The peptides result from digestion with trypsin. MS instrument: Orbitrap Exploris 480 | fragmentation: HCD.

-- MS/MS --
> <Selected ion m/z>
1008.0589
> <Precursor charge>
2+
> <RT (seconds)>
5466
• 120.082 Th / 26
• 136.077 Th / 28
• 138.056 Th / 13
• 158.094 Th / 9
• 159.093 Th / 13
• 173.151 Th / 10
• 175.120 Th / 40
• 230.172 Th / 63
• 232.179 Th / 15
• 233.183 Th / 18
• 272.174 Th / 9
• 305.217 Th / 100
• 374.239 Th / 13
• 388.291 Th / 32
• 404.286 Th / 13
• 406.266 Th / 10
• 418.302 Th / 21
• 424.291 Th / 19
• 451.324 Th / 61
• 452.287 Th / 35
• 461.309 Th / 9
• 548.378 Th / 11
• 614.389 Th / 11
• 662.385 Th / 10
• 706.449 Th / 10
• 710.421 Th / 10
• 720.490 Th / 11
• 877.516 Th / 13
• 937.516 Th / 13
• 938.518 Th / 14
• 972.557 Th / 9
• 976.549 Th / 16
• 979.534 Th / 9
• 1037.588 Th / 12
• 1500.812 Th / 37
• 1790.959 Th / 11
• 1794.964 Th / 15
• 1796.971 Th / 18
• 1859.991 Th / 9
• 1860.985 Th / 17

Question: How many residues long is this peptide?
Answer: The peptide is 12 residues long.

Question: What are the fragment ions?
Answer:
120.082  F immonium
136.077  Y immonium
305.217  tag ion
451.324  y1
461.309  b2
614.389  y2
662.385  b4
937.516  b6
938.518  b6 13C
979.534  y5

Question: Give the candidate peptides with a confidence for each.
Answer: [+304.2071]-GVNSFQVYMAYK[+304.2071]
How sure: 95%
Runners-up: none

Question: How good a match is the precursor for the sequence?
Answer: Theoretical m/z = 1008.0494, thus error = +9.4 ppm.

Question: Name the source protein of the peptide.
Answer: Dihydropyrimidinase-related protein 1 (Crmp1, P97427), residues 160 to 171.

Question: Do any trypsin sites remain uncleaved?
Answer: Missed cleavages: none.